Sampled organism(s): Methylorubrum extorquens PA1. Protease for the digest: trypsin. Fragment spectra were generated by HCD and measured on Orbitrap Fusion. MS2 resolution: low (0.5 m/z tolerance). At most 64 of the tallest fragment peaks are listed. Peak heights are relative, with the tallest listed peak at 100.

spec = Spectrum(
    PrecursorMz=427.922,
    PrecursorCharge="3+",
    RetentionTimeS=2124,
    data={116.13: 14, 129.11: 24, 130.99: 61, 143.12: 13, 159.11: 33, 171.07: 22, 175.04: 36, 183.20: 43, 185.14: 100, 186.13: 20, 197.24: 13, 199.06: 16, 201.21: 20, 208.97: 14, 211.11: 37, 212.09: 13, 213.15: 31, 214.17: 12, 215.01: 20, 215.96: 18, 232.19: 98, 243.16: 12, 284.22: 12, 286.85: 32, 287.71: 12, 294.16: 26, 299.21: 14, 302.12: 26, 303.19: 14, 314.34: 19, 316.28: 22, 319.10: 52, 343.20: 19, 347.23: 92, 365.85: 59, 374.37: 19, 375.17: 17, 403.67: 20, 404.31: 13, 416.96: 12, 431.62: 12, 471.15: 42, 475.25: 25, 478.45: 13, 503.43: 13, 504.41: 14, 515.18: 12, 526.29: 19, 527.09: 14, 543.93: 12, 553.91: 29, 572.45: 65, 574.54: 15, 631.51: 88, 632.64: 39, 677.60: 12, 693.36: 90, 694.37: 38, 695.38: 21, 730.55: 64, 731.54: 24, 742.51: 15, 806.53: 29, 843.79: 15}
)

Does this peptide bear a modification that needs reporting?
None.

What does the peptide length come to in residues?
Length: 12 residues.

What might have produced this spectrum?
VIEPIVGAEAKR
Confidence: confident, 99%
Not ruled out: none

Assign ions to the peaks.
175.04 y1
185.14 a2
213.15 b2
314.34 a3 or y9+++
316.28 y6++
365.85 y7++
374.37 y3
471.15 y9++
503.43 y4
574.54 y5
631.51 y6
632.64 y6 isotope
730.55 y7
731.54 y7 isotope